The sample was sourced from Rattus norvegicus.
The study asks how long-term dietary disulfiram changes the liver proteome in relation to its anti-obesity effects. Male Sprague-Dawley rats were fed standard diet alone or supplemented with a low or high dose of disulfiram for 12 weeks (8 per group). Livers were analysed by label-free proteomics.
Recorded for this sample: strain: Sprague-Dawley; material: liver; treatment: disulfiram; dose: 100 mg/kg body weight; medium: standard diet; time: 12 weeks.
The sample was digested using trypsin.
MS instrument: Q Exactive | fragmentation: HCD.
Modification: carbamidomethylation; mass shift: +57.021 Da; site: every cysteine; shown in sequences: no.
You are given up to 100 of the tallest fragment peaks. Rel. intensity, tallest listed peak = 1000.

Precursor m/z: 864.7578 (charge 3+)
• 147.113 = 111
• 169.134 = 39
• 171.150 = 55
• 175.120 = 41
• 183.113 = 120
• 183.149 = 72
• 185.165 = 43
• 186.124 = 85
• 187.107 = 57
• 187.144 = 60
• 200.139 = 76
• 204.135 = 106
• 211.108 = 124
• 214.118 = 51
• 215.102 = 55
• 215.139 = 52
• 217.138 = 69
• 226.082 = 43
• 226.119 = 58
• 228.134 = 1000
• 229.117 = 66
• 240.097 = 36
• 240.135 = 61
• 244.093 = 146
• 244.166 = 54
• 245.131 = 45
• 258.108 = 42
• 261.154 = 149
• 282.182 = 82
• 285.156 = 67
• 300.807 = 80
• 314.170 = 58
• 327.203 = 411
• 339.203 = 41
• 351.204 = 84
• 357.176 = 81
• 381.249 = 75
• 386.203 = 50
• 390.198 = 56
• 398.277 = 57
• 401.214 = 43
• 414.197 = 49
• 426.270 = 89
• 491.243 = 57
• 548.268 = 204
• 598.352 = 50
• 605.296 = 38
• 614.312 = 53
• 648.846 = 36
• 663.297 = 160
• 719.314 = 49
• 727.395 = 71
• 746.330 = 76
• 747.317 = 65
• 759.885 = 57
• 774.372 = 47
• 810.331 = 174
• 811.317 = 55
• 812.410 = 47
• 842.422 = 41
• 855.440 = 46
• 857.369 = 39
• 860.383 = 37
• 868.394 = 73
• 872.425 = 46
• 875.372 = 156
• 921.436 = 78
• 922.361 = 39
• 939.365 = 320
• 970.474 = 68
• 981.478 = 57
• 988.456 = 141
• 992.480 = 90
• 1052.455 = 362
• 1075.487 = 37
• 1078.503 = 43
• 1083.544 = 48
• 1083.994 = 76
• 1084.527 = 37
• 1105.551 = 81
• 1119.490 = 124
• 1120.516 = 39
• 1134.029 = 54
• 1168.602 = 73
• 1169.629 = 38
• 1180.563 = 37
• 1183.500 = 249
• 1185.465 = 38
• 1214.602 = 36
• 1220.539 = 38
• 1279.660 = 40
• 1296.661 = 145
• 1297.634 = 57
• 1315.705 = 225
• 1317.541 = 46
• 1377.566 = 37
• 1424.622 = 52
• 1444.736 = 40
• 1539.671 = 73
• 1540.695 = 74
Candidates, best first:
- LNVVEQEKIDQLMIEM[Oxidation]DGTENK, probability 99%
Modifications: oxidation on M16
Mass error: +2.2 ppm
Bonds covered: 17 of 21
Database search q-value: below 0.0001
Neutral mass: 2591.252 Da
Fragment annotation: 228.13 [b2] | 327.20 [b3] | 1052.46 [y9] | 939.37 [y8] | 1183.50 [y10] | 548.27 [y5] | 810.33 [y7] | 663.30 [y6] | 875.37 [y8-64] | 261.15 [y2] | 244.09 [int(DQ)] | 1296.66 [b11] | 988.46 [y9-64] | 1119.49 [y10-64] | 211.11 [b2-17] | 147.11 [y1] | 426.27 [b4] | 186.12 [int(NV-28)] | 357.18 [int(VEQ)] | 1083.99 [y18^2] | 200.14 [a2] | 746.33 [y7-64] | 1539.67 [y13] | 1168.60 [b10] | 217.14 [int(LM-28)] | 229.12 [int(VE)] | 398.28 [a4] | 491.24 [y4] | 390.20 [y3] | 1424.62 [y12] | 214.12 [int(NV)] | 386.20 [int(QEK)] | 812.41 [b7] | 245.13 [int(LM)] | 258.11 [int(EQ)] | 1279.66 [b11-17] | 922.36 [y8-17] | 1075.49 [y18-17^2] | 648.85 [b11^2] | 240.10 [int(EQ-18)]
Probable co-eluting peptide: VANEPILAFTQGSPER (2+), giving 175.12 [y1] | 285.16 [b3] | 401.21 [y3] | 414.20 [b4] | 774.37 [y7] | 921.44 [y8] | 992.48 [y9] | 1315.71 [y12] | 1444.74 [y13]